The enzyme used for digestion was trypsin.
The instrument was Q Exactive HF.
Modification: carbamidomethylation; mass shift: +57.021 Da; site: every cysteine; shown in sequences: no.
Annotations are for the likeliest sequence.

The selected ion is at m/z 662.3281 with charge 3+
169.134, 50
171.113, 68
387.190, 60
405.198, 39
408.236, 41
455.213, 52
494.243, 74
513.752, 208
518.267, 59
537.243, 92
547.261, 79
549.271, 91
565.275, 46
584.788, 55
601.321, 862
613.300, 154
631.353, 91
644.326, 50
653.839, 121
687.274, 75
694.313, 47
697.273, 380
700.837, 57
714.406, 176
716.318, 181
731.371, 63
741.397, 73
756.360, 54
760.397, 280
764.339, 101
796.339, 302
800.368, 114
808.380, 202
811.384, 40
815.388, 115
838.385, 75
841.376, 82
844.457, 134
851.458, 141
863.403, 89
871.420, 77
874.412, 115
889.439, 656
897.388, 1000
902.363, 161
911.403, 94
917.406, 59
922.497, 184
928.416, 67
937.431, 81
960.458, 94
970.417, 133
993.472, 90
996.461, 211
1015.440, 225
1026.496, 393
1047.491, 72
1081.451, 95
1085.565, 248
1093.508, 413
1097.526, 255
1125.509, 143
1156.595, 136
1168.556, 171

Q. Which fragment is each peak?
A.
m/z 405.198: y3
m/z 601.321: y5
m/z 714.406: y6
m/z 851.458: y7
m/z 922.497: y8
m/z 1085.565: y9
m/z 1156.595: y10
m/z 700.837: y12^2
m/z 808.380: y14^2
m/z 171.113: b2
m/z 387.190: y3-H2O
m/z 756.360: y13-NH3^2
m/z 863.403: y15-H2O^2
m/z 911.403: b17-NH3^2
m/z 455.213: int(PVEE)

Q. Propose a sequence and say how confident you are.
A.
1. VAAQSQDEAYAHIPVEEK, firm, 99%